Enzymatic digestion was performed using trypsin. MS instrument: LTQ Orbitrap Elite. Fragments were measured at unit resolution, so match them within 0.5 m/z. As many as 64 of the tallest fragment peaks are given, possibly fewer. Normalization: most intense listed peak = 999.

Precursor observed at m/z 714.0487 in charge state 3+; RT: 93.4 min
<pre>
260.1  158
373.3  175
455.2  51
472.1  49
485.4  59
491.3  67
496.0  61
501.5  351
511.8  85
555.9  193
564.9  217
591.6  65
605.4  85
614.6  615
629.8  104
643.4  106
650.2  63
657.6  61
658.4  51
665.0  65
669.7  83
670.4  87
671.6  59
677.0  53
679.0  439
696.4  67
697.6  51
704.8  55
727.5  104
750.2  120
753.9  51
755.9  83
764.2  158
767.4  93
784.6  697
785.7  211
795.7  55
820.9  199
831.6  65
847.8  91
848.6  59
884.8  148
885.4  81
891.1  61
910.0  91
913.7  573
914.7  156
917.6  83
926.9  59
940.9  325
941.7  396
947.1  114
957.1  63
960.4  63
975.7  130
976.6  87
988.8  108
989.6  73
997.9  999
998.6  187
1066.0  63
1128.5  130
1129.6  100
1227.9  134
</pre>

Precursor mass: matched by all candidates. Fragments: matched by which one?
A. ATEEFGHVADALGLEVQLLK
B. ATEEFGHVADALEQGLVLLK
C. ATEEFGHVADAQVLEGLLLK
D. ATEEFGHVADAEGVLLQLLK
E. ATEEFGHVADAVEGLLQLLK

E.

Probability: 99%
Labelled peaks: [(260.1, "y(2)"), (373.3, "y(3)"), (501.5, "y(4)"), (555.9, "b(11)-H2O^2"), (564.9, "b(11)^2"), (605.4, "b(12)-H2O^2"), (614.6, "y(5) or b(12)^2"), (679.0, "b(13)^2"), (727.5, "y(6)"), (764.2, "b(15)^2"), (784.6, "y(7)"), (785.7, "y(7) iso1"), (884.8, "b(17)^2"), (913.7, "y(8)"), (914.7, "y(8) iso1"), (940.9, "b(18)^2"), (975.7, "y(18)-H2O^2"), (988.8, "b(19)-H2O^2"), (997.9, "b(19)^2"), (1128.5, "b(11)"), (1129.6, "b(11) iso1")]